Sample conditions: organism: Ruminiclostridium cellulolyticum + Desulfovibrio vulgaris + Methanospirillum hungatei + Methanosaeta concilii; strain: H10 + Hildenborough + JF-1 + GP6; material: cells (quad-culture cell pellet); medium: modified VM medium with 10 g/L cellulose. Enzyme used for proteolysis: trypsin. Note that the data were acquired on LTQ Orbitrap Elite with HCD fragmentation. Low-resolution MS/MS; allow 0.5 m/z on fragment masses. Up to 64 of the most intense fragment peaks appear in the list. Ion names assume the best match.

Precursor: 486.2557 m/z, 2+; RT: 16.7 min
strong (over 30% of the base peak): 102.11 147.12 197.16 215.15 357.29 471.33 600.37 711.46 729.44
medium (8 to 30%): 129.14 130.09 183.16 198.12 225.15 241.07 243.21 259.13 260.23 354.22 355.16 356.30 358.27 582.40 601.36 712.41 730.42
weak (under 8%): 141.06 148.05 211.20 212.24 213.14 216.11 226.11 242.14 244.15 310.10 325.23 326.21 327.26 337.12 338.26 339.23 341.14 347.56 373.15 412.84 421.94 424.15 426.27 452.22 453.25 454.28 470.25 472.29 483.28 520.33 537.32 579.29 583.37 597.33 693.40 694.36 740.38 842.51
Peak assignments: 147.12: y1, 260.23: y2, 357.29: y3, 471.33: y4, 600.37: y5, 729.44: y6, 842.51: y7, 243.21: b2, 129.14: y1-H2O, 130.09: y1-NH3, 339.23: y3-H2O, 454.28: y4-NH3, 582.40: y5-H2O, 225.15: b2-H2O, 354.22: b3-H2O, 355.16: b3-NH3, 483.28: b4-H2O, 597.33: b5-H2O, 102.11: a1, 215.15: a2, 358.27: y3 iso1, 472.29: y4 iso1, 601.36: y5 iso1, 730.42: y6 iso1
Peptide call: ELEENPIK
Posterior probability: 0.99
PTMs: none | Chemical formula: C42H70N10O16 | Theoretical neutral mass: 970.4971 Da | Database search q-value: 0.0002 | Protein: Glycoside hydrolase family 3 domain protein (Ccel_1139, B8HZZ6) | Precursor neutral mass: 970.497 Da | Residues the ladder does not order: none